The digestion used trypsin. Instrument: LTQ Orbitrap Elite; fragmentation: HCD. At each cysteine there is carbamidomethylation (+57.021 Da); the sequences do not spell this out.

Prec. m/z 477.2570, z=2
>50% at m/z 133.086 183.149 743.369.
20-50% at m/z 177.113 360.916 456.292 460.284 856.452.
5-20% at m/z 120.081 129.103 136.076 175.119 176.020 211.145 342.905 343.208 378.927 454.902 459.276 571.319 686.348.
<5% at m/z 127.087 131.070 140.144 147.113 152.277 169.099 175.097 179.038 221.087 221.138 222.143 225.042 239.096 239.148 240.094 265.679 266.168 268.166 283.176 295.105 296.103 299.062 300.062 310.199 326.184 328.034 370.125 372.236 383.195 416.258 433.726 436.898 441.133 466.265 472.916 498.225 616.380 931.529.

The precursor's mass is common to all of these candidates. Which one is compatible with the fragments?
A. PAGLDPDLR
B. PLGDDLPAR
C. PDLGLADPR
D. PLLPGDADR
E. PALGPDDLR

B, sequence PLGDDLPAR. A count of matched b and y ions gives 3 for A, 11 for B, 4 for C, 4 for D and 3 for E.

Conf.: 99%
Peak identities: 175.119 -> y1+, 343.208 -> y3+, 456.292 -> y4+, 571.319 -> y5+, 686.348 -> y6+, 743.369 -> y7+, 856.452 -> y8+, 211.145 -> b2+, 268.166 -> b3+, 383.195 -> b4+, 498.225 -> b5+, 326.184 -> y3-NH3+, 183.149 -> a2+, 169.099 -> PA internal